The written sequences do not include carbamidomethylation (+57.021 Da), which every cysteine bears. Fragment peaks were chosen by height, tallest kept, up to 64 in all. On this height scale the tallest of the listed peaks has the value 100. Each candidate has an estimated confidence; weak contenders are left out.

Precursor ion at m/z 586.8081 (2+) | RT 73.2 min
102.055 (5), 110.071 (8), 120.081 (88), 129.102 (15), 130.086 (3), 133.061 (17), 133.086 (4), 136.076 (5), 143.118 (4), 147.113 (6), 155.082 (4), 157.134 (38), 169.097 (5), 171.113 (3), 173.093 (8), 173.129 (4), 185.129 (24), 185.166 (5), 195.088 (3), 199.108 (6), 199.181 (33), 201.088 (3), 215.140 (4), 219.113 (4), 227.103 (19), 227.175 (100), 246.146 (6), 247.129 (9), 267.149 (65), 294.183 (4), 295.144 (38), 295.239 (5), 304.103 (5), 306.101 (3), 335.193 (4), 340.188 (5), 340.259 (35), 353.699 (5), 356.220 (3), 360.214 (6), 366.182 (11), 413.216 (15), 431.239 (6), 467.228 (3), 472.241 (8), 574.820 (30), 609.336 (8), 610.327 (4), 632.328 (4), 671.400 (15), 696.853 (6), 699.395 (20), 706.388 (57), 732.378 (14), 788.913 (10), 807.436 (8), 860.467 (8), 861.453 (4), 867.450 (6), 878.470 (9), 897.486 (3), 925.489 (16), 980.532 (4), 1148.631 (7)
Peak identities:
413.216  y4
609.336  y6 +PV
706.388  y7 +P
353.699  y7++
807.436  y8 +T
878.470  y9 +A
295.144  b2 +FF
366.182  b3 +A
467.228  b4 +T
860.467  y9-H2O
267.149  a2
294.183  internal PPV
431.239  internal PPVH
110.071  imm H
120.081  imm F
Possible identities: {"FFATPPVHGSL": "99%"}
Calculated monoisotopic mass: 1171.6026 Da; Intensity explained: 37%; Bond coverage: 5 of 10; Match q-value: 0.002; Measured neutral mass: 1171.602 Da

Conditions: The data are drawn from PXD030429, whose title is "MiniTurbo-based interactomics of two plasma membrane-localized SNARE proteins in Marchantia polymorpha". Sampled organism(s): Marchantia polymorpha. The sample was digested using trypsin. Spectra were acquired by HCD fragmentation; the instrument was Q Exactive.